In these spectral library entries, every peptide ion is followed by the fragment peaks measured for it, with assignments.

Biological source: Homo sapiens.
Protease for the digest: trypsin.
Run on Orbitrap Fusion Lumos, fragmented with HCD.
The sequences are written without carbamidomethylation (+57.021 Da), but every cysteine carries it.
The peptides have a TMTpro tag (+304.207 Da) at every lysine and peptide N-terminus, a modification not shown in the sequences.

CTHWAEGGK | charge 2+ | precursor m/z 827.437
149.469 : 6
149.479 : 6
149.488 : 6
149.493 : 8
149.498 : 6
149.503 : 10
149.508 : 6
149.513 : 13
149.518 : 14
149.523 : 20
149.528 : 28
149.533 : 20
149.538 : 53
149.544 : 74
149.549 : 42
149.554 : 22
149.559 : 29
149.564 : 17
149.569 : 16
149.574 : 11
149.579 : 7
149.584 : 9
149.589 : 6
149.594 : 9
149.604 : 6
178.409 : 45
230.170 : 10
262.151 : 73
434.257 : 8
465.245 : 12 (b1)
565.363 : 16 (y3)
566.293 : 9 (b2)
675.357 : 9 (a3)
694.406 : 12 (y4)
703.352 : 27 (b3)
765.443 : 22 (y5)
797.418 : 6
818.430 : 14 (precursor-H2O^2+)
818.923 : 24 (precursor-NH3^2+)
861.436 : 11 (a4)
889.431 : 13 (b4)
951.522 : 22 (y6)
960.468 : 14 (b5)
1088.578 : 9 (y7)
1089.511 : 15 (b6)
1106.569 : 6
1189.627 : 6 (y8)
1220.612 : 8
1349.657 : 7
1391.716 : 13
1392.719 : 39
1421.688 : 7
1424.702 : 11
1475.705 : 14
1478.714 : 7
1479.721 : 9
1480.720 : 10
1481.723 : 10
1491.733 : 19
1492.728 : 63
1493.726 : 100
1496.737 : 49
1497.740 : 71
1498.744 : 89
Confidence in the match: 99%

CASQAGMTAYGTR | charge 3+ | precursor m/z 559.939
113.071 : 4
116.017 : 5
136.076 : 8 (Y immonium)
145.098 : 5
158.093 : 4 (y1-NH3)
175.119 : 12 (y1)
178.409 : 8
198.088 : 13 (int(SQ-H2O))
216.098 : 8 (int(SQ))
219.129 : 6
233.096 : 3 (int(MT))
233.127 : 6
257.652 : 5
258.157 : 4 (y2-H2O)
268.646 : 8
272.107 : 6 (int(GMT-H2O))
290.118 : 5 (int(GMT))
298.164 : 6
303.157 : 33
305.215 : 4 (cleaved tag)
311.670 : 13
312.162 : 17
316.163 : 7 (y3-NH3)
322.242 : 10
333.189 : 19 (y3)
343.145 : 6
367.186 : 22
374.237 : 9
376.192 : 6
380.194 : 4
402.705 : 4
411.710 : 19
437.252 : 4 (a1)
440.221 : 6
445.275 : 4
464.244 : 4
465.247 : 71 (b1)
479.226 : 9 (y4-NH3)
496.253 : 44 (y4)
508.289 : 9 (a2)
519.247 : 4 (y10-H2O^2+)
535.282 : 4
536.284 : 75 (b2)
567.290 : 46 (y5)
595.322 : 6 (a3)
605.306 : 46 (b3-H2O)
623.317 : 41 (b3)
640.344 : 6
650.328 : 4 (y6-H2O)
668.338 : 77 (y6)
723.381 : 7 (a4)
733.365 : 7 (b4-H2O)
751.376 : 33 (b4)
781.369 : 4 (y7-H2O)
799.379 : 26 (y7)
822.413 : 14 (b5)
838.390 : 11 (y8-H2O)
856.400 : 100 (y8)
862.408 : 8 (b6-NH3)
879.434 : 36 (b6)
909.427 : 7 (y9-H2O)
927.437 : 61 (y9)
1038.471 : 7 (y10-NH3)
1055.496 : 7 (y10)
Confidence in the match: 99%